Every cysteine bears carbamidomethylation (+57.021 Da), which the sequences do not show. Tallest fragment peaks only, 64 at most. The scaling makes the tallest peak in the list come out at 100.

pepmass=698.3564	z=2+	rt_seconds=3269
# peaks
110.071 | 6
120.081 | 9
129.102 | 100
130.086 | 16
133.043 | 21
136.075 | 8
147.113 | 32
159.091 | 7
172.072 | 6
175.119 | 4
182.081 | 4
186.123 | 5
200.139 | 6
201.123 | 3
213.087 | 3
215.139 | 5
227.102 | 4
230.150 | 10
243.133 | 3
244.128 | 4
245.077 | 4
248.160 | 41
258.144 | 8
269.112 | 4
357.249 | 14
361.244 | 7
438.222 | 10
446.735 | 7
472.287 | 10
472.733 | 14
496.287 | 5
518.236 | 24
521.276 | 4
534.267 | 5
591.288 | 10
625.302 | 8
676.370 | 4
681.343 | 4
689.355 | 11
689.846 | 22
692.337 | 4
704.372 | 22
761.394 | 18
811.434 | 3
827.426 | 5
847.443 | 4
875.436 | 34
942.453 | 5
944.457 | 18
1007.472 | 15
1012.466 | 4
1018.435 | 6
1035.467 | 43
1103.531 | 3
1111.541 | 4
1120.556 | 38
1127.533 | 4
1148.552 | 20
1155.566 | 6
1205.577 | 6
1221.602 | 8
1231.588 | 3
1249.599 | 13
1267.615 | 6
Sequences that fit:
  REFTGLGNCITK - firm, 99%
Modified residues: only the fixed ones; Chemical formula: C59H98N18O19S; Theoretical neutral mass: 1394.6976 Da; Intensity explained: 74%; Precursor neutral mass: 1394.698 Da; Specificity: one end was not made by the enzyme; Stretches of unproven order: R1-T4
Fragment annotation: 120.081 -> Imm-F; 129.102 -> y1-H2O; 130.086 -> y1-NH3; 133.043 -> Imm-C(cam); 147.113 -> y1; 172.072 -> GN internal; 215.139 -> IT internal; 230.150 -> y2-H2O; 248.160 -> y2; 361.244 -> y3; 438.222 -> b8++; 518.236 -> b9++; 521.276 -> y4; 534.267 -> b4; 591.288 -> b5; 625.302 -> b11++; 689.355 -> precursor-H2O++; 689.846 -> precursor-NH3++; 692.337 -> y6; 704.372 -> b6; 761.394 -> b7; 847.443 -> a8; 875.436 -> b8; 1007.472 -> a9; 1018.435 -> b9-NH3; 1035.467 -> b9; 1120.556 -> a10; 1148.552 -> b10; 1221.602 -> y11-H2O; 1231.588 -> b11-H2O; 1249.599 -> b11

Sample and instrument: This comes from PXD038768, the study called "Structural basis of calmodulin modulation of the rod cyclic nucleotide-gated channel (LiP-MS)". The sample was prepared from Bos taurus. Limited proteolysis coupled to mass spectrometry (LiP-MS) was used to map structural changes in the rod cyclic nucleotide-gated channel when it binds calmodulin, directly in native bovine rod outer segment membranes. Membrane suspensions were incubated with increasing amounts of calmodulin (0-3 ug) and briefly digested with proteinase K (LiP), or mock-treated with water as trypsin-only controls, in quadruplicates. Conditions of this sample: material: rod outer segment membranes. The digesting enzyme was trypsin. The instrument in this experiment was Orbitrap Exploris 480; ions were fragmented by HCD.